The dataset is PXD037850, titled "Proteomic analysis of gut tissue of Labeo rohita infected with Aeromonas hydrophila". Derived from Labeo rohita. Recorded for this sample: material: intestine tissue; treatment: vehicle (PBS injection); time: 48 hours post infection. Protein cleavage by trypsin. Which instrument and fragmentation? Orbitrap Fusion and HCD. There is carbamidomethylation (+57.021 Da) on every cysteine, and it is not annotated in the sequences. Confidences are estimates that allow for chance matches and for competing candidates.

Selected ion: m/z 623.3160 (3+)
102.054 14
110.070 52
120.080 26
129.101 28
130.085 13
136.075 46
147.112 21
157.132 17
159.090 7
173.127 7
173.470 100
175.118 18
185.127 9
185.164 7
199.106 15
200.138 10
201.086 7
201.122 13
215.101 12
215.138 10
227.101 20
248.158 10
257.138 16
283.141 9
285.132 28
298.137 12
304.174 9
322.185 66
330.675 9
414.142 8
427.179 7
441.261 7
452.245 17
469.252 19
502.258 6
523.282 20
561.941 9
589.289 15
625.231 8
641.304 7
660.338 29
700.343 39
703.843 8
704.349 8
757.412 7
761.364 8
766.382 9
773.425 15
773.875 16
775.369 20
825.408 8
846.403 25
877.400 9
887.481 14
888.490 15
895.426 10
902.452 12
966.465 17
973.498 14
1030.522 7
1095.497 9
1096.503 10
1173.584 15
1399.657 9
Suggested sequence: ALHFPEAEAEIHAGFTK (confident)
PTMs: none
Molecular formula: C86H126N22O25
Monoisotopic mass: 1866.9264 Da
Precursor error: -0.1 ppm
Bond coverage: 13 of 16
Precursor neutral mass: 1866.926 Da
Residues the ladder does not order: A1-L2, P5-E6, G14-F15
Identified fragments:
- 322.185: b3
- 110.070: immonium H
- 700.343: y13^2
- 660.338: y6
- 129.101: y1-H2O
- 285.132: int. HF
- 120.080: immonium F
- 147.112: y1
- 227.101: int. PE
- 523.282: y5
- 469.252: b4
- 157.132: a2
- 452.245: y4
- 966.465: b9
- 257.138: int. HF-CO
- 773.875: y14^2
- 1173.584: y11
- 199.106: int. PE-CO
- 773.425: y7
- 973.498: y9
- 102.054: immonium E
- 130.085: y1-NH3
- 298.137: int. PEA
- 895.426: b8
- 248.158: y2
- 1096.503: b10 M+1
- 185.127: b2
- 1095.497: b10
- 1399.657: y13
- 561.941: y15^3
- 330.675: y6^2
- 766.382: b7
- 304.174: b3-H2O
- 201.086: int. EA
- 427.179: int. PEAE